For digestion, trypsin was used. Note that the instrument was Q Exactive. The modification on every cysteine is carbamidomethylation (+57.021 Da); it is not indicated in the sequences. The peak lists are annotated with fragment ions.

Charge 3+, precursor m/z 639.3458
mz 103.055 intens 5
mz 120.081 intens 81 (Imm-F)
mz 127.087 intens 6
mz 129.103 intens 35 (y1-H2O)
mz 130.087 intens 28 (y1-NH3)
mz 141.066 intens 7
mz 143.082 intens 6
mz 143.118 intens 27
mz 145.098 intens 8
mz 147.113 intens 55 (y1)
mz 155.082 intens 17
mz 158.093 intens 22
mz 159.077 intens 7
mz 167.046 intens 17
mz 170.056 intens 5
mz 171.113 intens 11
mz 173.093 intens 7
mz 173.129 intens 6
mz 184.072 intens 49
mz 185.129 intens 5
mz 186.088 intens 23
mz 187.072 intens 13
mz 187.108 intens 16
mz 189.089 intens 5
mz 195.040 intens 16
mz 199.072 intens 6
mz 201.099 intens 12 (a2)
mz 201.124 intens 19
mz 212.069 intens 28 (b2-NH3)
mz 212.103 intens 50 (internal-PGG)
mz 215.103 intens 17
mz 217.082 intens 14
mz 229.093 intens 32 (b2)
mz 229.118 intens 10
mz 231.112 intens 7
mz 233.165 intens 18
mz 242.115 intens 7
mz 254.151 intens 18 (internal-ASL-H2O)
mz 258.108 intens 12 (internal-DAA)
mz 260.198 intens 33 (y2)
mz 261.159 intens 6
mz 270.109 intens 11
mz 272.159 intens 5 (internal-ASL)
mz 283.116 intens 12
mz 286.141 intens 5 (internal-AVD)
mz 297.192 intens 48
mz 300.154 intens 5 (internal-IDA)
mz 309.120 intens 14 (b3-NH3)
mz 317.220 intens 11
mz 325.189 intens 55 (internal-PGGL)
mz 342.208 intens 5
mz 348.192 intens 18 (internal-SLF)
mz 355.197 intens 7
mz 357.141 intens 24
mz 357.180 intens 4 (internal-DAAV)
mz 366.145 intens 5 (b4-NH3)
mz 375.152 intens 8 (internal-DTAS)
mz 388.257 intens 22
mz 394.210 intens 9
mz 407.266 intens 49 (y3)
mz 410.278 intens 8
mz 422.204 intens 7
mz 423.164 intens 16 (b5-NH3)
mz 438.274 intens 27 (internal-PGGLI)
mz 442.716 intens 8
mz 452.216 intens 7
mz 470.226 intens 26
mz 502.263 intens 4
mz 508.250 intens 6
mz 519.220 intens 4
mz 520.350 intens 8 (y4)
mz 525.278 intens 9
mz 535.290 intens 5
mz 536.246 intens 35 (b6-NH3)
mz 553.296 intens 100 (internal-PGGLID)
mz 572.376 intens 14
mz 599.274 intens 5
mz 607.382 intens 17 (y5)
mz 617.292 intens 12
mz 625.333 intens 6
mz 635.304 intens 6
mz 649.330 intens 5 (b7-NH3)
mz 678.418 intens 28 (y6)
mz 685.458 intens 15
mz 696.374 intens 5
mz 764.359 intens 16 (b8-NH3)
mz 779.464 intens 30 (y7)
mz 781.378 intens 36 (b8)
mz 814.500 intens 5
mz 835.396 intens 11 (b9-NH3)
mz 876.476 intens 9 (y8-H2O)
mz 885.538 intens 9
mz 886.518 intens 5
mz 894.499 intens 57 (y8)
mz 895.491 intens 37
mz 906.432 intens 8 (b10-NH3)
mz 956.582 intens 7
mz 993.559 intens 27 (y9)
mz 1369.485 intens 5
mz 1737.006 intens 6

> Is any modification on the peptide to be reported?
The answer is no.

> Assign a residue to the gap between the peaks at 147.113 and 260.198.
Measured gap 113.085 versus residue mass 113.084: a match to leucine or isoleucine (L/I).

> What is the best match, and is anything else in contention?
#1 NNPGGLIDAAVDTASLFIK - very strong

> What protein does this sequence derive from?
C-terminal processing peptidase (HMPREF9195_00595, A0AA87NSE1, Treponema medium), residues 247 to 265.